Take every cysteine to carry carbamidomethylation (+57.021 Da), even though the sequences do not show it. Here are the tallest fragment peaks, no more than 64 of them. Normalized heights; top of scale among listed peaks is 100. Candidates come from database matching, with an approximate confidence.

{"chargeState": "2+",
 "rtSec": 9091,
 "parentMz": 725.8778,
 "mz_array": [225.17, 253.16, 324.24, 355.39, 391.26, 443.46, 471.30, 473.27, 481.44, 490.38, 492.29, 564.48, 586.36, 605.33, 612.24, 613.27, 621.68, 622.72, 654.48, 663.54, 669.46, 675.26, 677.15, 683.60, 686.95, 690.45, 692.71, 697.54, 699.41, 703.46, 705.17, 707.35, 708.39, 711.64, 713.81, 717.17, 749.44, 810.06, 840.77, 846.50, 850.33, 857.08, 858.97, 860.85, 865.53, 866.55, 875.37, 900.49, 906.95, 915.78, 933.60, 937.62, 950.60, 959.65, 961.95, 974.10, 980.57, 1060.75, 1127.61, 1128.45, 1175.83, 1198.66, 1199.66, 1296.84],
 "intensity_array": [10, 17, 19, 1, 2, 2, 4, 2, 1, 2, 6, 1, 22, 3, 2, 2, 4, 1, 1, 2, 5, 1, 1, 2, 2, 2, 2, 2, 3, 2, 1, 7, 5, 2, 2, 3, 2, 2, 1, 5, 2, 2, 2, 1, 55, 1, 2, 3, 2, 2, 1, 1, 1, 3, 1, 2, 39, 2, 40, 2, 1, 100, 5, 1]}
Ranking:
#1 (+26)-ILAFDPYLTDEK, 0.70
#2 another sequence or form, 0.30
Assigned peaks:
* 492.29 = y4
* 605.33 = y5
* 865.53 = y7
* 980.57 = y8
* 1127.61 = y9
* 1198.66 = y10
* 253.16 = b2
* 324.24 = b3
* 471.30 = b4
* 586.36 = b5
* 683.60 = b6
* 846.50 = b7
* 959.65 = b8
* 225.17 = a2
* 443.46 = a4
* 717.17 = prec-H2O^2+
* 866.55 = y7 isotope
* 1128.45 = y9 isotope
* 1199.66 = y10 isotope

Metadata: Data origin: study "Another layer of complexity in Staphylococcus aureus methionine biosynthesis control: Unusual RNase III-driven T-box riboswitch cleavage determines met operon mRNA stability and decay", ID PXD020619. Source species: Staphylococcus aureus subsp. aureus str. Newman. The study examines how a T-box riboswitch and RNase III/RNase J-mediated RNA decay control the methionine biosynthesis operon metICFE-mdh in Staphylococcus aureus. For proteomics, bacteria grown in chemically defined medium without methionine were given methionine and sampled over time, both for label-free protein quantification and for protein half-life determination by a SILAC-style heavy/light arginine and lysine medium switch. Experimental condition: strain: Newman; material: cells; medium: chemically defined medium without methionine; treatment: methionine addition after methionine deprivation; dose: 10 mM methionine; time: 240 min after methionine addition; method: Orbitrap Elite, label-free. The proteins had been digested by trypsin. MS2 fragmentation method: CID. Fragment masses are of low resolution, good to about 0.5 m/z.